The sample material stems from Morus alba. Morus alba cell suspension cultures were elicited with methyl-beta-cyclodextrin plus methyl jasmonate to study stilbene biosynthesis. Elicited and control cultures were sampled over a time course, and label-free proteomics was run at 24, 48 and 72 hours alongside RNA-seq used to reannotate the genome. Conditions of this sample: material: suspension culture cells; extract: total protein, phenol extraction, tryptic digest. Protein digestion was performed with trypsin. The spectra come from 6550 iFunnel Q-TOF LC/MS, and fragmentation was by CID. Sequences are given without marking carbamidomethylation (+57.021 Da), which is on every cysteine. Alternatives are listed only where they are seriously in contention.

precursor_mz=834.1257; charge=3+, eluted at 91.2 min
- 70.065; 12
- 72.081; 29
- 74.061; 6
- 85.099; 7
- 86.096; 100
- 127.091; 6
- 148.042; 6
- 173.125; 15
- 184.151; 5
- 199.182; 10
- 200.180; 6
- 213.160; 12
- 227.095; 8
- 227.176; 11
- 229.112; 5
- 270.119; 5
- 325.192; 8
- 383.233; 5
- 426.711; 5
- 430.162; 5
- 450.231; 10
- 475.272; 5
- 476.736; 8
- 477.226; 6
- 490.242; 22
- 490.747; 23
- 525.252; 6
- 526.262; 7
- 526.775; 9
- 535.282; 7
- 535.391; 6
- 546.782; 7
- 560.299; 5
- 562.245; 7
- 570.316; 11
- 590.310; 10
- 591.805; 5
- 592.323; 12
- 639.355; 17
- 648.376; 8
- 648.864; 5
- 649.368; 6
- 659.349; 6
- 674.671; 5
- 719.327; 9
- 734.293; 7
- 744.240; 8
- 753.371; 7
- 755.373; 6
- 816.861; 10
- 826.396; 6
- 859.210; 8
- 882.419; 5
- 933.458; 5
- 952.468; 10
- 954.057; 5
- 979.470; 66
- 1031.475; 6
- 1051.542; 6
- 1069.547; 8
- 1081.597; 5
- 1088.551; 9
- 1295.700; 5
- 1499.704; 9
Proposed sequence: LIPATLK(carb)EGETVLLPEYGGTEVK (very low)
Interpreted peaks: y1++ +K 74.061 | y6 590.310 | y7 +Y 753.371 | y8 +E 882.419 | y9 +P 979.470 | y9++ 490.242 | y10++ +L 546.782 | b2 +LI 227.176 | b12 1295.700 | b12++ 648.376 | b9-NH3++ 475.272 | b12-H2O++ 639.355 | a2 199.182 | int(VL) 213.160 | immonium P 70.065 | immonium V 72.081 | immonium L/I 86.096 | y9++ 13C 490.747